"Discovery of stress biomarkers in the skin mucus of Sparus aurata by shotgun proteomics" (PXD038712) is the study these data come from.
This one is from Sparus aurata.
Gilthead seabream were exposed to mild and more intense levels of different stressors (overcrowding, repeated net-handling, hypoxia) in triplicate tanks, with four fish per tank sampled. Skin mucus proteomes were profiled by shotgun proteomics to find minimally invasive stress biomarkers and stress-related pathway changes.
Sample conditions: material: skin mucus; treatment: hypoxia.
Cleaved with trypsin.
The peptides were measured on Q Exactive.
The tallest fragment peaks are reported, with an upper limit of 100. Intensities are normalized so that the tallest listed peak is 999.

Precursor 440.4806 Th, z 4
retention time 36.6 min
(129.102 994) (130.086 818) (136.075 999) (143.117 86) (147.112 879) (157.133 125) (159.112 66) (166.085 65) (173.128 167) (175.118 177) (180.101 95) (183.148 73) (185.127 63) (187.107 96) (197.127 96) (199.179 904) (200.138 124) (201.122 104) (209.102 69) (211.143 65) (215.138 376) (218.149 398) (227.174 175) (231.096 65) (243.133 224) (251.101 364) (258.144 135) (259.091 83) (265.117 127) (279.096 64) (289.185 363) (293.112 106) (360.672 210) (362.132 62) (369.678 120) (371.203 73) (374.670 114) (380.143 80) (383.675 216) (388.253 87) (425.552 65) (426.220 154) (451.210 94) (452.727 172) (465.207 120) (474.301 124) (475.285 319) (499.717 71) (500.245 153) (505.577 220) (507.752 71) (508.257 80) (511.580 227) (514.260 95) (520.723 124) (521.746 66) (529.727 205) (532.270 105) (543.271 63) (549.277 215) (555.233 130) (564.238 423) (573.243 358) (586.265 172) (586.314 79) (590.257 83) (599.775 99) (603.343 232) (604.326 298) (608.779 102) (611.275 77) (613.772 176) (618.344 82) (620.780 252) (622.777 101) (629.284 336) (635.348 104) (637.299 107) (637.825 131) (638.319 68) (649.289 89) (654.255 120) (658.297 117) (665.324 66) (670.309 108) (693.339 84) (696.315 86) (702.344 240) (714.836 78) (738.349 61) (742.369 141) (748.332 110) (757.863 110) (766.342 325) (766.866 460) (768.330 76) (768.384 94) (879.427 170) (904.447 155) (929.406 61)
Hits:
* IIEEVRDHYESVAAK (almost certain)
Chemical formula: C77H123N21O26 | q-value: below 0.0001 | Protein: Keratin, type I cytoskeletal 13-like (LOC115575999, A0A671WEC4) | Residues: 267-281 | Protein's organism: Sparus aurata
What each peak is:
  129.102 y1-18
  130.086 y1-17
  136.075 imm Y
  147.112 y1
  199.179 a2
  200.138 y2-18
  201.122 y2-17
  218.149 y2
  227.174 b2
  258.144 int(SVA)
  289.185 y3
  362.132 int(YES-18)
  371.203 int(VRD)
  380.143 int(YES)
  388.253 y4
  425.552 y11(3+)
  452.727 y8(2+)
  475.285 y5
  500.245 int(EVRD)
  508.257 int(VRDH)
  511.580 y13(3+)
  514.260 int(EEVR)
  549.277 y14(3+)
  586.314 y6-18
  604.326 y6
  637.825 y11(2+)
  693.339 y12-18(2+)
  702.344 y12(2+)
  757.863 y13-18(2+)
  766.866 y13(2+)
  904.447 y8